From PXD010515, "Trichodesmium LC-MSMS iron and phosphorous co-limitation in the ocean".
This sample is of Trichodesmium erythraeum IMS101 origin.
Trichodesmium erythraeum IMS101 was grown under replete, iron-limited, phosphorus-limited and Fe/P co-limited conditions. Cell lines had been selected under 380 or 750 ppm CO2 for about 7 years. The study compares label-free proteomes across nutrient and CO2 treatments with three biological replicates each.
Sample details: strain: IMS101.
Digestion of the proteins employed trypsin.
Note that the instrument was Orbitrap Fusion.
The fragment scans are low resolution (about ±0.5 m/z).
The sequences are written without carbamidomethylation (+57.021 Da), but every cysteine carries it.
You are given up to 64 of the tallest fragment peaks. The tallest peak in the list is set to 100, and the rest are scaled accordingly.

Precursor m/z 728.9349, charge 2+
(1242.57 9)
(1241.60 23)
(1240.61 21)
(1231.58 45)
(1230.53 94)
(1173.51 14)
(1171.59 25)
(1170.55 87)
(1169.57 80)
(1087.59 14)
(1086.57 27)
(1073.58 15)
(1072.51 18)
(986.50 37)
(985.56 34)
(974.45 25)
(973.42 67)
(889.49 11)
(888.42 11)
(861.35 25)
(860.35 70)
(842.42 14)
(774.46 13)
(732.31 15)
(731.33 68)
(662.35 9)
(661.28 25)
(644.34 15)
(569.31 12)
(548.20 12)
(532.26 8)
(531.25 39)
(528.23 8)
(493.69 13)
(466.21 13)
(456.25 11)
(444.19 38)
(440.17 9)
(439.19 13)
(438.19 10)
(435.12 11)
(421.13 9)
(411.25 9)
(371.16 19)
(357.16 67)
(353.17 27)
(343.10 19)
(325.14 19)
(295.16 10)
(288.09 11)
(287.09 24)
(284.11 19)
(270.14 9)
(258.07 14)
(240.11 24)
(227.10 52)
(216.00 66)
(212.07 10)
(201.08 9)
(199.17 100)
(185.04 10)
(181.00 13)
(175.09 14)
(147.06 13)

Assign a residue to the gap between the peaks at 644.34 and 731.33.
Delta = 86.99; match: serine (S) (residue mass 87.03).

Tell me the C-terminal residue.
K (lysine).

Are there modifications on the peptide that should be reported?
No modification to report.

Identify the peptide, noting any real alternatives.
LLGSLLESLSSPLK
P(correct): 99%
Close rivals: -

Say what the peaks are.
147.06 -> y1; 357.16 -> y3; 444.19 -> y4; 531.25 -> y5; 644.34 -> y6; 731.33 -> y7; 860.35 -> y8; 973.42 -> y9; 1086.57 -> y10; 1173.51 -> y11; 1230.53 -> y12; 227.10 -> b2; 284.11 -> b3; 371.16 -> b4; 842.42 -> y8-H2O; 353.17 -> b4-H2O; 466.21 -> b5-H2O; 199.17 -> a2; 343.10 -> a4; 456.25 -> a5; 569.31 -> a6; 1072.51 -> a11; 532.26 -> y5 13C; 732.31 -> y7 13C; 861.35 -> y8 13C; 974.45 -> y9 13C; 1087.59 -> y10 13C; 1231.58 -> y12 13C

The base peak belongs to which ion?
m/z 199.17: a2, the first 2 residues (LL), charge 1+, minus CO.